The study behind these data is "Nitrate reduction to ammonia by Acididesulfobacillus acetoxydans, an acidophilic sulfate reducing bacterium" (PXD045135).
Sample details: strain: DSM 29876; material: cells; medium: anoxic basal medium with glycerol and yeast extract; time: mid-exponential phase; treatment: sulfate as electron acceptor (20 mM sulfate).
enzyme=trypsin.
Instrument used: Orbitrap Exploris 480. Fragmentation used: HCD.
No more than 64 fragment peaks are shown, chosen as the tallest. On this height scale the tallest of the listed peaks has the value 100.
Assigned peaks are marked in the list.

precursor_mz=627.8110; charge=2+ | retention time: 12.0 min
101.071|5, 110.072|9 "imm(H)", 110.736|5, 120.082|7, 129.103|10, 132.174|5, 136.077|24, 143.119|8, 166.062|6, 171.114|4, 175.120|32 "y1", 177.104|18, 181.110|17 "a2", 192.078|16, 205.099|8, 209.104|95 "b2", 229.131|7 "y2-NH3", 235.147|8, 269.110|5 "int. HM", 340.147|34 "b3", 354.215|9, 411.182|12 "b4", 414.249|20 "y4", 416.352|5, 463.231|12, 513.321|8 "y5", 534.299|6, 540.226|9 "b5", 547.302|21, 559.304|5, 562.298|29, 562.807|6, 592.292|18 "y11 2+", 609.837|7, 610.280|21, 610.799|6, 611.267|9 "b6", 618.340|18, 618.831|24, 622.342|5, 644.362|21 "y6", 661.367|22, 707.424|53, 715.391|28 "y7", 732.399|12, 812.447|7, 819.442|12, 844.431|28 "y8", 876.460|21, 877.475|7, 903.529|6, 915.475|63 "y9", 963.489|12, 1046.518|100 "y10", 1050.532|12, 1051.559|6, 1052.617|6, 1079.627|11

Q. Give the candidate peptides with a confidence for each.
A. AHMAEAMVPAAR 99%

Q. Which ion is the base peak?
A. The m/z 1046.518 peak is y10, meaning the last 10 residues (MAEAMVPAAR), charge 1+.